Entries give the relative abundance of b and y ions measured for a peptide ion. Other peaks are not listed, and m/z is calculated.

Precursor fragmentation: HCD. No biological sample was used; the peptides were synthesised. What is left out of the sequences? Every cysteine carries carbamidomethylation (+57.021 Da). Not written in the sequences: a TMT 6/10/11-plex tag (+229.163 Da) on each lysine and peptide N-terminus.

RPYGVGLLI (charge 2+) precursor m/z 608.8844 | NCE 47
132.102 / 27 <y1>
245.186 / 37 <y2>
352.208 / 35 <b4^2>
386.271 / 59 <b1>
401.742 / 27 <b5^2>
430.253 / 100 <b6^2>
483.324 / 3 <b2>
486.795 / 15 <b7^2>
646.387 / 5 <b3>
703.409 / 21 <b4>
802.477 / 14 <b5>
831.497 / 40 <y8>
859.499 / 87 <b6>
972.583 / 11 <b7>

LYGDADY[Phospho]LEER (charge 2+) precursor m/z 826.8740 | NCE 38
175.119 / 100 <y1>
304.162 / 92 <y2>
343.254 / 85 <b1>
433.204 / 8 <y3>
506.318 / 23 <b2>
546.288 / 6 <y4>
563.339 / 8 <b3>
678.366 / 44 <b4>
749.403 / 8 <b5>
789.318 / 31 <y5>
864.430 / 41 <b6>
904.345 / 3 <y6>
975.382 / 23 <y7>
1090.409 / 3 <y8>
1107.460 / 12 <b7>
1147.430 / 8 <y9>
1220.544 / 4 <b8>
1310.494 / 10 <y10>
1349.586 / 4 <b9>
1478.629 / 5 <b10>

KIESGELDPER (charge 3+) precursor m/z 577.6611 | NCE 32
175.119 / 8 <y1>
294.218 / 1 <b1^2>
401.214 / 46 <y3>
415.281 / 4 <b3^2>
458.797 / 1 <b4^2>
487.308 / 1 <b5^2>
551.829 / 8 <b6^2>
608.371 / 4 <b7^2>
665.885 / 100 <b8^2>
778.932 / 4 <b10^2>
902.421 / 2 <y8>
1102.651 / 1 <b6>

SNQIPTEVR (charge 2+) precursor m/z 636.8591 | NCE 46
175.119 / 65 <y1>
274.187 / 65 <y2>
317.202 / 17 <b1>
431.245 / 35 <b2>
504.278 / 2 <y4>
559.304 / 100 <b3>
601.330 / 22 <y5>
672.388 / 25 <b4>
714.414 / 5 <y6>
769.441 / 1 <b5>
842.473 / 3 <y7>
870.488 / 2 <b6>
956.516 / 3 <y8>
999.531 / 1 <b7>